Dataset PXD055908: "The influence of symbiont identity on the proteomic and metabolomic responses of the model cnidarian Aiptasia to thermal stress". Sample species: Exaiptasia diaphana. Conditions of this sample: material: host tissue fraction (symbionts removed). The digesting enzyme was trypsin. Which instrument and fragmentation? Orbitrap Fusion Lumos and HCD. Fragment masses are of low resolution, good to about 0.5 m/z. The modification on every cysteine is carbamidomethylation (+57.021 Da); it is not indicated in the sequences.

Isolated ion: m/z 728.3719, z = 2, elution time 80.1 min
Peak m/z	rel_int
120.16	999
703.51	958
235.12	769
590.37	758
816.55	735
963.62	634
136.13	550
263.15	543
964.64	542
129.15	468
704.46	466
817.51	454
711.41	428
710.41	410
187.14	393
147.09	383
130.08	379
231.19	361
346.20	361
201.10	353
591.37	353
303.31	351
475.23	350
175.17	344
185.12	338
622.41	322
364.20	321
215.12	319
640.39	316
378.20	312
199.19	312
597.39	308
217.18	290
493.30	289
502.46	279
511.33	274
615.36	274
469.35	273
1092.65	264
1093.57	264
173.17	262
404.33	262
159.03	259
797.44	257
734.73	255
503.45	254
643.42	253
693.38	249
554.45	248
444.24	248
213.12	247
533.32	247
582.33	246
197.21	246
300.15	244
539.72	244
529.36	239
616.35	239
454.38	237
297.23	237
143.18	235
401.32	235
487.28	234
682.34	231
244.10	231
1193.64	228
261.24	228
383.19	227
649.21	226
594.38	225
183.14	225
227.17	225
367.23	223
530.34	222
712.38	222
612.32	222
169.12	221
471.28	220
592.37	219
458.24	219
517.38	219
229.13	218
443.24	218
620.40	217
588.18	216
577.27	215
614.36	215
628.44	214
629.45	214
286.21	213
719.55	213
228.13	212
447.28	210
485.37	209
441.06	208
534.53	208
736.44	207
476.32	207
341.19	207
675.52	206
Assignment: DFTEFILGETGVK - confident
Mods: none; Chemical formula: C67H102N14O22; Precursor mass error: -0.0 ppm; Bond coverage: 10 of 12; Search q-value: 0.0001; Taxon: Exaiptasia diaphana
Fragment annotation: 147.09 = y1 +K, 303.31 = y3 +GV, 404.33 = y4 +T, 533.32 = y5 +E, 590.37 = y6 +G, 703.51 = y7 +L, 816.55 = y8 +I, 963.62 = y9 +F, 1092.65 = y10 +E, 1193.64 = y11 +T, 597.39 = y11²⁺, 263.15 = b2 +DF, 364.20 = b3 +T, 493.30 = b4 +E, 640.39 = b5 +F, 129.15 = y1-H2O, 286.21 = y3-NH3, 346.20 = b3-H2O, 475.23 = b4-H2O, 235.12 = a2, 612.32 = a5, 719.55 = precursor-H2O²⁺, 120.16 = imm. F, 591.37 = y6 iso1, 704.46 = y7 iso1, 817.51 = y8 iso1